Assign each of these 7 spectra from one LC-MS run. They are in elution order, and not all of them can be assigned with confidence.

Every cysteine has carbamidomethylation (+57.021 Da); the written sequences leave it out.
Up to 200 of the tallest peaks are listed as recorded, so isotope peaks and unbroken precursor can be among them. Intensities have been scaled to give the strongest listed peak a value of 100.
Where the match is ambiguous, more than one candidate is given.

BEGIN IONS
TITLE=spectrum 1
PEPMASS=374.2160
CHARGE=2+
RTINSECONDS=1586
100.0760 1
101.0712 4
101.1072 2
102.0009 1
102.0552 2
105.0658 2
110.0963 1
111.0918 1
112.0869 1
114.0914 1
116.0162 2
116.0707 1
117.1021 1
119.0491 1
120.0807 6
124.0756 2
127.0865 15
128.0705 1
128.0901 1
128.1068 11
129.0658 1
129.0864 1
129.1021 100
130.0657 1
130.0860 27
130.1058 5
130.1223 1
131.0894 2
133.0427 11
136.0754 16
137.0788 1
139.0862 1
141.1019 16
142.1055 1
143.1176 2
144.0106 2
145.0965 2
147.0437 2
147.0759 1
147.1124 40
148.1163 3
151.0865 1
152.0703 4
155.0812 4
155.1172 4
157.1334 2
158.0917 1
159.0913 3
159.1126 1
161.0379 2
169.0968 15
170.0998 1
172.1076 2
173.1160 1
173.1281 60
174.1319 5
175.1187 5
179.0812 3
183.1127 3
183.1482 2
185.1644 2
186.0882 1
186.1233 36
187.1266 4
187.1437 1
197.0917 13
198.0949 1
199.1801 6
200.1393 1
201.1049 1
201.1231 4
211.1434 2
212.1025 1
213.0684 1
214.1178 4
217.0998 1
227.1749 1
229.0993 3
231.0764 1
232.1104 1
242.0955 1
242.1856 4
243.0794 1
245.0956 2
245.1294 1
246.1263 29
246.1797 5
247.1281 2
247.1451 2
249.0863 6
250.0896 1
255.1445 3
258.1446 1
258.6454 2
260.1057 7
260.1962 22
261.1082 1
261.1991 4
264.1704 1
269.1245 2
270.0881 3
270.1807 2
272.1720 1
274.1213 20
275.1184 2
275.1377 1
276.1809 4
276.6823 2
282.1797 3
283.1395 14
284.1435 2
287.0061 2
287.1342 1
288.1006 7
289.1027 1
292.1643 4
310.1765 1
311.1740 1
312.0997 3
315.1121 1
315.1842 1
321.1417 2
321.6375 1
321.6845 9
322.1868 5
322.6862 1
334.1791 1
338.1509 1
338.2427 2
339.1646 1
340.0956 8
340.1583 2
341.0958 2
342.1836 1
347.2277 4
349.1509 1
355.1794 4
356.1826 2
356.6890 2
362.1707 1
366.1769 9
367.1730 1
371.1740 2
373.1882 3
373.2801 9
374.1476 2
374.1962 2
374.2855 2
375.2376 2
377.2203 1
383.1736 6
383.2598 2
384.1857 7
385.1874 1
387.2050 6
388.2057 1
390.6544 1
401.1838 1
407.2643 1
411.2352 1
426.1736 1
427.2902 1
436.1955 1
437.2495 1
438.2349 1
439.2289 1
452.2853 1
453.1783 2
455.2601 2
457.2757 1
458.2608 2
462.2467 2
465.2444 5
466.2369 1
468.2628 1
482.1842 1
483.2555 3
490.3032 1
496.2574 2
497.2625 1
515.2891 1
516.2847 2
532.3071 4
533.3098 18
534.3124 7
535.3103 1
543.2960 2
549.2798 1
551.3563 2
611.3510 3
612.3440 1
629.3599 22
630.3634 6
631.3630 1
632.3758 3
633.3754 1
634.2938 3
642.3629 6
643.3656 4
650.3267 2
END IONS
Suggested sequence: NAPGFLK selected as M+1 [0.85] / something unlisted [0.15]
Assignments: 101.1072 is imm K; 120.0807 is imm F; 129.1021 is y1-H2O+; 130.0860 is y1-NH3+; 130.1058 is y1-H2O+ iso1; 131.0894 is y1-NH3+ iso1; 147.1124 is y1+; 148.1163 is y1+ iso1; 158.0917 is a2+; 186.0882 is b2+; 242.1856 is y2-H2O+; 255.1445 is a3+; 260.1962 is y2+; 261.1991 is y2+ iso1; 283.1395 is b3+; 284.1435 is b3+ iso1; 340.1583 is b4+; 407.2643 is y3+; 632.3758 is y6+; 633.3754 is y6+ iso1

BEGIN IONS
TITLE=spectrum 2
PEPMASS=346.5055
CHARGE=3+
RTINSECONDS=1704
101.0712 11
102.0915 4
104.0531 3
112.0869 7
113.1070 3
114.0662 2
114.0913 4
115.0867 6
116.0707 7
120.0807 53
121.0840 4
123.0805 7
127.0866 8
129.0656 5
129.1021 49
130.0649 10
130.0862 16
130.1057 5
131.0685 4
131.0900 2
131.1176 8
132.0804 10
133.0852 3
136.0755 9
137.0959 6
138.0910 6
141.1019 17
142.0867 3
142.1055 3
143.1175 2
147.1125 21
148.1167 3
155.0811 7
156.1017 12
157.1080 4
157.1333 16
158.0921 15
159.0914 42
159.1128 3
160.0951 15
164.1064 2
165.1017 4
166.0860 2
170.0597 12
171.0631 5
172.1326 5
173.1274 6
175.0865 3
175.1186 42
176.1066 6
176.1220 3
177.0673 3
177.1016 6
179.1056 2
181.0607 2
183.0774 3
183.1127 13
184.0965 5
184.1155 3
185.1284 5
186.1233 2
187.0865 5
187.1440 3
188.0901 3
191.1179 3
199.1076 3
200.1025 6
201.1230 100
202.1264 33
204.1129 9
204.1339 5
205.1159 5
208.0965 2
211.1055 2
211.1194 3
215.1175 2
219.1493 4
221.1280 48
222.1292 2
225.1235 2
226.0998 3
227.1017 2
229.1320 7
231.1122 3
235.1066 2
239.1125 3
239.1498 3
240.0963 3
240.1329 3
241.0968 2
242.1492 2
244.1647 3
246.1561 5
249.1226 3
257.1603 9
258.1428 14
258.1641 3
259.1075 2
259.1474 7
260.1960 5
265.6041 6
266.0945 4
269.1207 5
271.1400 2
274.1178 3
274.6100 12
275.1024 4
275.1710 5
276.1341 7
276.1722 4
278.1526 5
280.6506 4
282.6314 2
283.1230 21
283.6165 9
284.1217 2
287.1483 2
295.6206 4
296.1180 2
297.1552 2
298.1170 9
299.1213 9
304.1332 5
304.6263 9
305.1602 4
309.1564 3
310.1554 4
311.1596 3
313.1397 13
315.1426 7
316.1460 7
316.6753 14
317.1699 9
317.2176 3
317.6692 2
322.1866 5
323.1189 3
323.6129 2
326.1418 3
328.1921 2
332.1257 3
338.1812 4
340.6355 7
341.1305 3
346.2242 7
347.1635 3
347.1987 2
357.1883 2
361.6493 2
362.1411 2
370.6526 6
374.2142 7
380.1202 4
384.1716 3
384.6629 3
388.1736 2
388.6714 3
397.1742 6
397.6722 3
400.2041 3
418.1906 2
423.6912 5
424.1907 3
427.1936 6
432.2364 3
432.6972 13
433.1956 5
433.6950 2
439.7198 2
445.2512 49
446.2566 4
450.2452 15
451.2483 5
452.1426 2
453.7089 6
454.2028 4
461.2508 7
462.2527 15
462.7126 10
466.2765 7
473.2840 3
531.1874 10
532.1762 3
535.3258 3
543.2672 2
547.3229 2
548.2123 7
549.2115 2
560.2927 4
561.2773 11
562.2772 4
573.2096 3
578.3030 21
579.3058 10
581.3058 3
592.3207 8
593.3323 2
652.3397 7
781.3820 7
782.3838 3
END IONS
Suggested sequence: LALDNGGLAR with a calcium ion in place of two protons (+37.947 Da) (unlocalised) [0.35] / something unlisted [0.65]
Assignments: 112.0869 is imm R-NH3; 157.1080 is y1-H2O+; 157.1333 is a2+; 158.0921 is y1-NH3+; 175.1186 is y1+; 176.1220 is y1+ iso1; 185.1284 is b2+; 229.1320 is y2-NH3+; 246.1561 is y2+; 361.6493 is y7-H2O++; 362.1411 is y7-NH3++; 370.6526 is y7++; 418.1906 is y8-H2O++; 427.1936 is y8++; 453.7089 is y9-H2O++; 454.2028 is y9-NH3++; 462.7126 is y9++; 473.2840 is y5+

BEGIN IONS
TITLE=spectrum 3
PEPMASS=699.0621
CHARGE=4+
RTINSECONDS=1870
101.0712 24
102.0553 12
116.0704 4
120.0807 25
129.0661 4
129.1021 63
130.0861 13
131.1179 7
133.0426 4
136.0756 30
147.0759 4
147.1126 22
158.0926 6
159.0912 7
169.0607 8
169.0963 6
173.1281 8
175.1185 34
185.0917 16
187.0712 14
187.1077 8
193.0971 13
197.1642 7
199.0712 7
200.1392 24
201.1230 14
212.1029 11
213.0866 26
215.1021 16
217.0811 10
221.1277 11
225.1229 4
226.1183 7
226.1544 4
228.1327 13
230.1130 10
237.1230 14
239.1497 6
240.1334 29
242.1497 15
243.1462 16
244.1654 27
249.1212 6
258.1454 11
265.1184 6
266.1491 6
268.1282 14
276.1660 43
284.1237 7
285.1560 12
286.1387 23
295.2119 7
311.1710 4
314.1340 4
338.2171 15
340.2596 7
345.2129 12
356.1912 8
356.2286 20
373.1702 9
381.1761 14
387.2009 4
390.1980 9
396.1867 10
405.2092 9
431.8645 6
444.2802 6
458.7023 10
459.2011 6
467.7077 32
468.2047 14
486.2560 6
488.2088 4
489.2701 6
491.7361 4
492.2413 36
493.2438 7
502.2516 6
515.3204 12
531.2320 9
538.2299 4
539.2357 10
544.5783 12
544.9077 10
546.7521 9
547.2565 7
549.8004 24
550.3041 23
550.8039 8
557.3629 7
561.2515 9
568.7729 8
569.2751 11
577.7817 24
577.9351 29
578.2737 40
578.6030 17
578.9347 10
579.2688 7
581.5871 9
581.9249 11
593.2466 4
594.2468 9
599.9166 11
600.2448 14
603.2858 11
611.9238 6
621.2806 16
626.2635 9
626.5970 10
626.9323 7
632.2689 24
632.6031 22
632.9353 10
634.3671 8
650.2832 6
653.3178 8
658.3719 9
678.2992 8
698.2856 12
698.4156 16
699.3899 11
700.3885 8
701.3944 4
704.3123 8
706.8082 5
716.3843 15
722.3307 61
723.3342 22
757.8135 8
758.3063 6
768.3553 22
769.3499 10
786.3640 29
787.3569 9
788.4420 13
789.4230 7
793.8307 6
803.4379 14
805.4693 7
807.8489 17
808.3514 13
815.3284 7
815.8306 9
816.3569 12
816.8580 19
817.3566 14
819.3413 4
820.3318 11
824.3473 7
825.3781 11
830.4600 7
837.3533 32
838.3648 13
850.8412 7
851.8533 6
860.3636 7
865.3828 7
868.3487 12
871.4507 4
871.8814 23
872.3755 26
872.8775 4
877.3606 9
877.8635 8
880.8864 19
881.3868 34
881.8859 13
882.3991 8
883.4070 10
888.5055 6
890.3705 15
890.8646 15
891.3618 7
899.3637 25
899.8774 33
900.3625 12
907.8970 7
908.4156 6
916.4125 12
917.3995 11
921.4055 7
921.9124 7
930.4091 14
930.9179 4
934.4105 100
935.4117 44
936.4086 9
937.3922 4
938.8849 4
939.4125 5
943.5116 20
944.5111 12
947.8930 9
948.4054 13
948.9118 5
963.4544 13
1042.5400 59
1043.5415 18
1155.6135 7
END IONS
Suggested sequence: EGVQKEDIPPADLSDQVPDTESETR, carrying a calcium ion in place of two protons (+37.947 Da) at an undetermined site [0.90]
Assignments: 101.0712 is imm Q; 102.0553 is a1+; 158.0926 is y1-NH3+; 169.0607 is b2-H2O+; 175.1185 is y1+; 187.0712 is b2+; 258.1454 is a3+; 266.1491 is int PPA; 268.1282 is b3-H2O+; 276.1660 is y2+; 284.1237 is int PAD; 285.1560 is int GVQ; 286.1387 is b3+; 314.1340 is int PDT; 356.2286 is int VQK; 373.1702 is int KED; 381.1761 is int PPAD; 387.2009 is y3-H2O+; 396.1867 is b4-H2O+; 405.2092 is y3+; 458.7023 is y8-H2O++; 459.2011 is y8-H2O++ iso1; 467.7077 is y8++; 468.2047 is y8++ iso1; 486.2560 is int KEDI; 492.2413 is y4+; 493.2438 is y4+ iso1; 621.2806 is y5+; 653.3178 is b6-H2O+; 704.3123 is y6-H2O+; 722.3307 is y6+; 723.3342 is y6+ iso1; 757.8135 is y13++; 768.3553 is b7-H2O+; 786.3640 is b7+; 807.8489 is b15-H2O++; 808.3514 is b15-H2O++ iso1; 815.3284 is y14++; 815.8306 is y14++ iso1; 816.8580 is b15++; 817.3566 is b15++ iso1; 819.3413 is y7-H2O+; 820.3318 is y7-NH3+; 837.3533 is y7+; 850.8412 is y15++; 871.8814 is b16-H2O++; 872.3755 is b16-H2O++ iso1; 872.8775 is b16-H2O++ iso2; 880.8864 is b16++; 881.3868 is b16++ iso1; 881.8859 is b16++ iso2; 890.3705 is y16-H2O++; 890.8646 is y16-H2O++ iso1; 891.3618 is y16-H2O++ iso2; 899.3637 is y16++; 916.4125 is y8-H2O+; 921.4055 is b17-H2O++; 921.9124 is b17-H2O++ iso1; 930.4091 is b17++; 930.9179 is b17++ iso1; 934.4105 is y8+; 935.4117 is y8+ iso1; 936.4086 is y8+ iso2; 938.8849 is y17-H2O++; 947.8930 is y17++

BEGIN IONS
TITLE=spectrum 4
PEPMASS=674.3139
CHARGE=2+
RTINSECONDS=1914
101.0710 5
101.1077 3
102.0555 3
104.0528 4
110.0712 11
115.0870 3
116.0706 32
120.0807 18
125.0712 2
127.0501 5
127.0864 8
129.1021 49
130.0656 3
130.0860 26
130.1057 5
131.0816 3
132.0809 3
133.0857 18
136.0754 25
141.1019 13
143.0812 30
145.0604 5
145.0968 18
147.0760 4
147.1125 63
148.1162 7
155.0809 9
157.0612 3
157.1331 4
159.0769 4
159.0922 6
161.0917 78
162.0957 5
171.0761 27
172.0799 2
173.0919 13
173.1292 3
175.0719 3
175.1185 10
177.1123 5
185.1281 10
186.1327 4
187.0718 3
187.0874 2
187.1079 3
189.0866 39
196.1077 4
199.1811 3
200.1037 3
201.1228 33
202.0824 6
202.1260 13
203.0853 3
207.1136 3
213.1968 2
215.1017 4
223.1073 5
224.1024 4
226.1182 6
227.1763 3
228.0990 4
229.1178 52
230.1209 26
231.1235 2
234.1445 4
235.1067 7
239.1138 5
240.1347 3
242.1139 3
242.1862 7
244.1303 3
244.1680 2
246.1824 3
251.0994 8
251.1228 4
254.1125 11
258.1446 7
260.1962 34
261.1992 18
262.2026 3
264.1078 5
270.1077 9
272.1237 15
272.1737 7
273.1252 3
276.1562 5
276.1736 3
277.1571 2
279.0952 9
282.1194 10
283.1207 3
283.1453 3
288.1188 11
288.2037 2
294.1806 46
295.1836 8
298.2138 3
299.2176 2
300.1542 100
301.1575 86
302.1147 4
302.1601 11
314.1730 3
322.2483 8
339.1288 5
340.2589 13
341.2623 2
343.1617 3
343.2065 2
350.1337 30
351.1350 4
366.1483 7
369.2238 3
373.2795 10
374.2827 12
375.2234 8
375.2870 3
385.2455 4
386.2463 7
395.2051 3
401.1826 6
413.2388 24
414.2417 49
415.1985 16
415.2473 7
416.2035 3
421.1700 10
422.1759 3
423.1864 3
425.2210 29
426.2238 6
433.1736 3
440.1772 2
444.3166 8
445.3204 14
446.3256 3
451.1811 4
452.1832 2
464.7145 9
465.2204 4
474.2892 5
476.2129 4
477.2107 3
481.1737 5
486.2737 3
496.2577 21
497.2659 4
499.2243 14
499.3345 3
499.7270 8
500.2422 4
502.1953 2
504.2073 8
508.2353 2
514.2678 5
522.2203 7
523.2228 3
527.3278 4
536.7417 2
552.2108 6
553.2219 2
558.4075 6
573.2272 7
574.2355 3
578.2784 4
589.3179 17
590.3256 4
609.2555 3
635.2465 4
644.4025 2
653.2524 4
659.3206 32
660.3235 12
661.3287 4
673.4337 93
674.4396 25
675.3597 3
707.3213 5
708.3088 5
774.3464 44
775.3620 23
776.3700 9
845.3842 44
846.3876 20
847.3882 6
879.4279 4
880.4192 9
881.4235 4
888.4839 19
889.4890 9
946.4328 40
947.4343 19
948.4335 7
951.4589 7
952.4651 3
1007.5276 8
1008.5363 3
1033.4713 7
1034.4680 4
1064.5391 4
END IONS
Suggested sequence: GRTSTADYAMFK [0.90]
Assignments: 101.1077 is imm K; 104.0528 is imm M; 120.0807 is imm F; 129.1021 is y1-H2O+; 130.0860 is y1-NH3+; 130.1057 is y1-H2O+ iso1; 136.0754 is imm Y; 147.1125 is y1+; 148.1162 is y1+ iso1; 270.1077 is int TAD-H2O; 288.1188 is int TAD; 294.1806 is y2+; 295.1836 is y2+ iso1; 350.1337 is int ADY; 351.1350 is int ADY iso1; 366.1483 is int YAM; 421.1700 is int ADYA; 422.1759 is int ADYA iso1; 425.2210 is y3+; 426.2238 is y3+ iso1; 451.1811 is int TADY; 452.1832 is int TADY iso1; 464.7145 is y8-H2O++; 465.2204 is y8-H2O++ iso1; 481.1737 is int DYAM; 496.2577 is y4+; 497.2659 is y4+ iso1; 508.2353 is y9-H2O++; 659.3206 is y5+; 660.3235 is y5+ iso1; 661.3287 is y5+ iso2; 774.3464 is y6+; 845.3842 is y7+; 846.3876 is y7+ iso1; 847.3882 is y7+ iso2; 946.4328 is y8+; 947.4343 is y8+ iso1; 948.4335 is y8+ iso2; 1033.4713 is y9+; 1034.4680 is y9+ iso1

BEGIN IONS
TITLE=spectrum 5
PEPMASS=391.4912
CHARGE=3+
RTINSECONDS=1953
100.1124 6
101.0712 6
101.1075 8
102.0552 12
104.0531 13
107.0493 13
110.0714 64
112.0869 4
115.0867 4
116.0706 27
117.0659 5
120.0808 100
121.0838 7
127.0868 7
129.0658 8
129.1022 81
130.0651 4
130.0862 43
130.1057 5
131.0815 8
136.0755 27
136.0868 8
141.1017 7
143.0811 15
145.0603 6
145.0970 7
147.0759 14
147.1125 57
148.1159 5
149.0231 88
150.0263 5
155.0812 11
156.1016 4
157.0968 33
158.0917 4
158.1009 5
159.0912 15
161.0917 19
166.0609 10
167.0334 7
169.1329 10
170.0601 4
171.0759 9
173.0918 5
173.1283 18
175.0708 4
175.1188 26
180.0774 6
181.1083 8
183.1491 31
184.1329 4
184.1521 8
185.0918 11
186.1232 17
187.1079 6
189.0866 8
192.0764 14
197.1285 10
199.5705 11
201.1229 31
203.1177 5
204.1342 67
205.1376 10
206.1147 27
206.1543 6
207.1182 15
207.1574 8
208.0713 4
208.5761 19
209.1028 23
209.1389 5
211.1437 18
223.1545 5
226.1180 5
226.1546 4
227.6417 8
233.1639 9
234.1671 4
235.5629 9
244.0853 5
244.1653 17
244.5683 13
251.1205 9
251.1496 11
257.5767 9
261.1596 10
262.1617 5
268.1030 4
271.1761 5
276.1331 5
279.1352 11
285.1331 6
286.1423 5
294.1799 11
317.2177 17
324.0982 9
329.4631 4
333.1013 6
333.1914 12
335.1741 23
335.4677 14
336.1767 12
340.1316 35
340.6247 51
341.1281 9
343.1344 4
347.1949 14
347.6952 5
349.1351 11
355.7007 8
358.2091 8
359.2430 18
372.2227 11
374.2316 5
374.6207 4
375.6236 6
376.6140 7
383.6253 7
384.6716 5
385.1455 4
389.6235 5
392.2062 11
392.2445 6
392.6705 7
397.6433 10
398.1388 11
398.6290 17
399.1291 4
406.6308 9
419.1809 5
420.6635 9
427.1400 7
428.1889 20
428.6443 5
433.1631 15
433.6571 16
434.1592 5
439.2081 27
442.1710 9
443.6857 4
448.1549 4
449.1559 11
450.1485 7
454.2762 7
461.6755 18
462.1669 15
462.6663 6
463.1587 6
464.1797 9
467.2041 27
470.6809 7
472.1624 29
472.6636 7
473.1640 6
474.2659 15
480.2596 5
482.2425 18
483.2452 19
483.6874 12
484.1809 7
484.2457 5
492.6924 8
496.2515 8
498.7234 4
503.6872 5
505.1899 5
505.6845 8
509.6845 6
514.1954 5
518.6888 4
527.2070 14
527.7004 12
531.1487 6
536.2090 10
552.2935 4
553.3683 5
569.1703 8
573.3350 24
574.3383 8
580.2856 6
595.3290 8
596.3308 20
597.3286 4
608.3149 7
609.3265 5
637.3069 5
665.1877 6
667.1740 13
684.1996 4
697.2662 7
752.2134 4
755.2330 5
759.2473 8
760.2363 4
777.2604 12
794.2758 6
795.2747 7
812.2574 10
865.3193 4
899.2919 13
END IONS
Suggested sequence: TSTADYAMFK and a calcium ion in place of two protons (+37.947 Da), position not fixed by the fragments [0.90]
Assignments: 101.1075 is imm K; 104.0531 is imm M; 120.0808 is imm F; 121.0838 is imm F iso1; 129.1022 is y1-H2O+; 130.0862 is y1-NH3+; 130.1057 is y1-H2O+ iso1; 136.0755 is imm Y; 147.1125 is y1+; 148.1159 is y1+ iso1; 161.0917 is a2+; 171.0759 is b2-H2O+; 189.0866 is b2+; 294.1799 is y2+; 397.6433 is y6-H2O++; 398.1388 is y6-NH3++; 433.1631 is y7-H2O++; 433.6571 is y7-NH3++; 434.1592 is y7-NH3++ iso1; 442.1710 is y7++; 483.6874 is y8-H2O++; 484.1809 is y8-NH3++; 492.6924 is y8++; 527.2070 is y9-H2O++; 527.7004 is y9-NH3++; 536.2090 is y9++; 795.2747 is y6-NH3+; 865.3193 is y7-H2O+

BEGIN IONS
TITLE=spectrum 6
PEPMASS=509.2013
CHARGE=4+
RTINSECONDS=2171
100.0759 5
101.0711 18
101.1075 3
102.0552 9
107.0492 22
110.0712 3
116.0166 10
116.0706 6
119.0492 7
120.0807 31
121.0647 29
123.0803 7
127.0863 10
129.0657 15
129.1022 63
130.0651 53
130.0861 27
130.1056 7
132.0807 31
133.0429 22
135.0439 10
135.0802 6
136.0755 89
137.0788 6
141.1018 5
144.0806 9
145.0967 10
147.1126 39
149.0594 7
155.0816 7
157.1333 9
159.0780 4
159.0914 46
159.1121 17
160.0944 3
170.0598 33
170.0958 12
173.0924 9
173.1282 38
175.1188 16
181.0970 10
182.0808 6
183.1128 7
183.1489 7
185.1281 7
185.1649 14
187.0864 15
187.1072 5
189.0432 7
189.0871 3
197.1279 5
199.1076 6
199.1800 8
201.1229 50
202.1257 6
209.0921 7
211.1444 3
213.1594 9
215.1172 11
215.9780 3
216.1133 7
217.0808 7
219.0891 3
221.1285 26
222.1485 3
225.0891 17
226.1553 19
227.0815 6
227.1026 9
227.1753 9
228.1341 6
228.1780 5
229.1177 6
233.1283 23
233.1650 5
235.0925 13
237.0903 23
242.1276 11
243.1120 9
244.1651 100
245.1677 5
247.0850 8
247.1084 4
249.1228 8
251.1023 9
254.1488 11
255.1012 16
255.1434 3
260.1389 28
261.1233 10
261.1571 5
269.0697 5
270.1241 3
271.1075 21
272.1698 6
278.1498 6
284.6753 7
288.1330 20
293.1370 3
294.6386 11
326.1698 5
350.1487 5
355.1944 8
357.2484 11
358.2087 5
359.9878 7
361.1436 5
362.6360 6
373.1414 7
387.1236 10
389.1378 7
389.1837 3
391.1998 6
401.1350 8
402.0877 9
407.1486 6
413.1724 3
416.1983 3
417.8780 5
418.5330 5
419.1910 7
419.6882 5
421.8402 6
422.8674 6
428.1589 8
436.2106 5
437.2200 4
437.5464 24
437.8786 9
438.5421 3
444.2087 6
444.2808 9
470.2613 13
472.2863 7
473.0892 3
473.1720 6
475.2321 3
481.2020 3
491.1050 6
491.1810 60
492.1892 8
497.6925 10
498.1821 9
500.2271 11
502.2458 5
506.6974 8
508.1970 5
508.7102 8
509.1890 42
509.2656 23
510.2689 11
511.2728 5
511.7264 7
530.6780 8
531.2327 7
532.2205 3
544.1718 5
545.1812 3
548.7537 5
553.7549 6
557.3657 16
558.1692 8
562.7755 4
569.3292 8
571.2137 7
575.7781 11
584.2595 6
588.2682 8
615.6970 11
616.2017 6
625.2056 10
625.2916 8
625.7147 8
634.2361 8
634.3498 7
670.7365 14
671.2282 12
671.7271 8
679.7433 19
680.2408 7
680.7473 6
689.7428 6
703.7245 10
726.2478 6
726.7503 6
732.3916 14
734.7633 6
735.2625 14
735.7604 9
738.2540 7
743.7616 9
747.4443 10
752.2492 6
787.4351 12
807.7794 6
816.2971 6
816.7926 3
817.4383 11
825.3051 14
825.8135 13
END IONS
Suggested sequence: WTPYQGCEALCCPEPK with a calcium ion in place of two protons (+37.947 Da); the site is not settled [0.40] / something unlisted [0.60]
Assignments: 101.0711 is imm Q; 101.1075 is imm K; 102.0552 is imm E; 129.1022 is y1-H2O+; 130.0861 is y1-NH3+; 130.1056 is y1-H2O+ iso1; 133.0429 is imm C(cam); 136.0755 is imm Y; 137.0788 is imm Y iso1; 147.1126 is y1+; 159.0914 is imm W; 160.0944 is imm W iso1; 187.1072 is y3++; 226.1553 is y2-H2O+; 244.1651 is y2+; 245.1677 is y2+ iso1; 260.1389 is a2+; 270.1241 is b2-H2O+; 288.1330 is b2+; 355.1944 is y3-H2O+; 389.1837 is int PYQ; 470.2613 is y4+; 571.2137 is y9++; 670.7365 is y11-H2O++; 671.2282 is y11-NH3++; 671.7271 is y11-NH3++ iso1; 679.7433 is y11++; 680.2408 is y11++ iso1; 680.7473 is y11++ iso2; 734.7633 is y12-H2O++; 735.2625 is y12-NH3++; 735.7604 is y12-NH3++ iso1; 816.2971 is y13-H2O++; 816.7926 is y13-H2O++ iso1; 825.3051 is y13++; 825.8135 is y13++ iso1

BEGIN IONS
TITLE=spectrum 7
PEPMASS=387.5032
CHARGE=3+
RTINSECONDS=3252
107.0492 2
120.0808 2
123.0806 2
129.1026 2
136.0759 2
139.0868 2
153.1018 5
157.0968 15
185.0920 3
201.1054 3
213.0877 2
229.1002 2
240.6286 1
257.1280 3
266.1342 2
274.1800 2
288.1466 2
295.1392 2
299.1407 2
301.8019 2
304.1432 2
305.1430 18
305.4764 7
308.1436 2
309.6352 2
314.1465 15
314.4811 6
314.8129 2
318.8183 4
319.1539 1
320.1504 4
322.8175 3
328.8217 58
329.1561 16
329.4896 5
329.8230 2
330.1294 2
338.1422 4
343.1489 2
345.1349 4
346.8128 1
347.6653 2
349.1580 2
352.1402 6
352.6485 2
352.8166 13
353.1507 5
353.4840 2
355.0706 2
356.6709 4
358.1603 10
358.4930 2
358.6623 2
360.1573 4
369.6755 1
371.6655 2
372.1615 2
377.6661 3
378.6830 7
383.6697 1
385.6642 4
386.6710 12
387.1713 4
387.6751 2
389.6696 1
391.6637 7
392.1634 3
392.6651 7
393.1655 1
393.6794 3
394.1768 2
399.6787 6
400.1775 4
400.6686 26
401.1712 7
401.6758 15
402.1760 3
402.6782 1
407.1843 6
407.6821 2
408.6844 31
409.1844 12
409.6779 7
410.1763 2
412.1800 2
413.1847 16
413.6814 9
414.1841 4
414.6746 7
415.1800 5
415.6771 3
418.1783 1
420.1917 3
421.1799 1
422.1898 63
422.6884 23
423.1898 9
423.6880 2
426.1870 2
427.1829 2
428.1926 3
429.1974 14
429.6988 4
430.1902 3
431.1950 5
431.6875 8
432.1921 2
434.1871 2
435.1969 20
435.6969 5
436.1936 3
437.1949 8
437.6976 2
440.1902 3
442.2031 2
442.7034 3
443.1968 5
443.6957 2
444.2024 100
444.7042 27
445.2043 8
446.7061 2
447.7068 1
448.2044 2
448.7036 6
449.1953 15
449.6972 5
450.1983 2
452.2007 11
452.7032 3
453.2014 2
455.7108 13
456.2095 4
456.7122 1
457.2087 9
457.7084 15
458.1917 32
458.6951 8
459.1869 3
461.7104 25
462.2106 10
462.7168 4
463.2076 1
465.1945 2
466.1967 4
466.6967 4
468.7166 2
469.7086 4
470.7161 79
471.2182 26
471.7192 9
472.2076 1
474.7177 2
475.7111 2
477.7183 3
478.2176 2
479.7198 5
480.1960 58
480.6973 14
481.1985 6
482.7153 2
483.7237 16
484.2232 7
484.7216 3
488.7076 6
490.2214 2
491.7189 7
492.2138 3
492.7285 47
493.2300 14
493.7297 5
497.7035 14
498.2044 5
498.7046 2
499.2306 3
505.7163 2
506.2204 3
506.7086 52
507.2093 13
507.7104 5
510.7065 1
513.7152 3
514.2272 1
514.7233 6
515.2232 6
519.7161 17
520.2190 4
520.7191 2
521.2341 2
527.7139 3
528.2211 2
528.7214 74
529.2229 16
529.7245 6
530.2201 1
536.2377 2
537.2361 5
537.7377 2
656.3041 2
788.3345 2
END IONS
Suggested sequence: none found

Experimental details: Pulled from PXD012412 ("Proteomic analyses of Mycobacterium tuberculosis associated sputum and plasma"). Species in the dataset: Mycobacterium tuberculosis and Homo sapiens. The protein sample was treated with trypsin for digestion. Instrument: Q Exactive (fragmentation by HCD).